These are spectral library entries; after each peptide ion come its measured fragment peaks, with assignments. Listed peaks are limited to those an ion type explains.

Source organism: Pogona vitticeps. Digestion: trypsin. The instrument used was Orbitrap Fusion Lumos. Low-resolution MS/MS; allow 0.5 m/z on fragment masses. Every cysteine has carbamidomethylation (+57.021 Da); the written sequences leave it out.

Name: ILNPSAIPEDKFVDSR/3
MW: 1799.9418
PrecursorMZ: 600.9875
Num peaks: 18
199.37 188 a2
227.29 158 b2
262.27 180 y2
341.33 149 b3
476.38 37 y4
487.62 96 y13^3+
546.75 123 y9^2+
596.55 49 b6
623.43 76 y5
682.56 119 y12^2+
691.62 93 b7-H2O
731.15 477 y13^2+
751.48 78 y6
788.16 274 y14^2+
866.49 56 y7
995.50 42 y8
1092.54 999 y9
1205.63 93 y10
Confidence: 99%

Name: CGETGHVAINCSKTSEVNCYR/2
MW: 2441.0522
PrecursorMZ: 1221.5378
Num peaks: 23
614.32 62 a6
642.26 156 b6
711.43 76 y5
713.40 114 a7
741.34 222 b7
812.39 183 b8
840.36 51 y6
897.39 109 a9
925.37 195 b9
969.75 127 y16^2+
1028.54 136 y8
1039.55 86 b10
1048.69 150 y18^2+
1156.49 125 y9
1212.80 999 prec-H2O^2+
1243.56 113 y10
1403.62 120 y11
1414.75 57 b13
1500.69 76 y12-NH3
1517.64 447 y12
1630.75 247 y13
1701.81 585 y14
1800.93 199 y15
Confidence: 99%

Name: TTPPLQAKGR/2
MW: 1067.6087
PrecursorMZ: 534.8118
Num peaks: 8
203.08 28 b2
385.32 61 y7^2+
433.95 999 y8^2+
484.49 21 y9^2+
559.32 15 y5
672.48 26 y6
769.52 99 y7
866.54 192 y8
Confidence: 99%

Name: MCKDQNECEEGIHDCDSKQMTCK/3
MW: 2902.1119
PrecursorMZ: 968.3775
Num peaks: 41
264.18 64 a2
289.20 73 y2-H2O
292.17 193 b2
307.23 122 y2
408.30 110 y3
535.13 151 b4
539.24 99 y4
649.41 53 y5-H2O
663.23 114 b5
667.48 129 y5
691.27 49 b11^2+
705.47 407 y11^2+
777.24 88 b6
790.57 322 y13^2+
795.40 89 y6
816.55 142 b13^2+
871.65 585 y21^3+
882.48 265 y7
888.29 63 b7-H2O
910.52 110 y15-H2O^2+
925.04 689 y22^3+
999.66 291 y16^2+
1011.58 182 b16^2+
1055.12 154 b17^2+ or y17-H2O^2+
1064.12 218 y17^2+
1109.93 65 b18-H2O^2+
1121.14 444 y18^2+
1139.60 63 y9-H2O
1157.54 228 y9
1185.24 275 y19^2+
1233.74 276 y20-H2O^2+
1242.76 999 y20^2+
1272.54 346 y10
1290.21 140 b21-H2O^2+
1306.80 749 y21^2+
1324.55 88 b10
1381.60 56 b11
1386.88 119 y22^2+
1409.65 275 y11
1494.64 176 b12
1579.78 99 y13
Confidence: 99%